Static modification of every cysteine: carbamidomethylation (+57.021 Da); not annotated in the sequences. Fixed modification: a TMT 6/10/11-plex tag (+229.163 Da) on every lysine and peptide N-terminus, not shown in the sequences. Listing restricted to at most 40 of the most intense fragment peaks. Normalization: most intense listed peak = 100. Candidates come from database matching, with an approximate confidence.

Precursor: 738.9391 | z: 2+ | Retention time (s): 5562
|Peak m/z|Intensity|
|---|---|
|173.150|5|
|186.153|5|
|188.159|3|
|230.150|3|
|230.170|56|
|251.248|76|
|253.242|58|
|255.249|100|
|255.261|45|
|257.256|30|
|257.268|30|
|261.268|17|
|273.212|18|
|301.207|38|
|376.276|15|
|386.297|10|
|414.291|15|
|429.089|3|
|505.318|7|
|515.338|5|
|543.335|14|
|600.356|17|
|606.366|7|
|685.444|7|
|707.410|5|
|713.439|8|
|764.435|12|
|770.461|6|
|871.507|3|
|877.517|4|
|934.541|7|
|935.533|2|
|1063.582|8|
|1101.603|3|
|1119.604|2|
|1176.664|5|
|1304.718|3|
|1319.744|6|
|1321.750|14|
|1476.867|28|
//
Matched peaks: 230.17 cleaved tag | 273.21 a1 | 301.21 b1 | 376.28 y1 | 386.30 a2 | 414.29 b2 | 505.32 y2 | 515.34 a3 | 543.34 b3 | 600.36 b4 | 606.37 y3 | 685.44 a5 | 707.41 y4 | 713.44 b5 | 764.44 y5 | 770.46 b6 | 871.51 b7 | 877.52 y6 | 934.54 y7 | 1063.58 y8 | 1101.60 b9 | 1176.66 y9 | 1476.87 p
Plausible peptides: {"AIEGLGTTEK": "near certain"}
Calculated monoisotopic mass: 1475.8601 Da
Matched intensity: 43%
Backbone bonds with an ion: 9 of 9
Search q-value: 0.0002
Protein match: Annexin (A0A3Q2CUX3)
Residues: 47-56
Observed mass: 1475.864 Da
Order not fixed by the main ion series: none

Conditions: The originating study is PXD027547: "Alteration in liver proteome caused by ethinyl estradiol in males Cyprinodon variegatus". The sample material stems from Cyprinodon variegatus. Sample conditions: run type: fraction series; material: liver; sex: male; TMT mix: 5 ethinyl estradiol 100 ng/L pools and 5 solvent control (DMSO) pools; time: 7 days exposure. The protein sample was treated with trypsin for digestion. Instrument | LTQ Orbitrap Elite.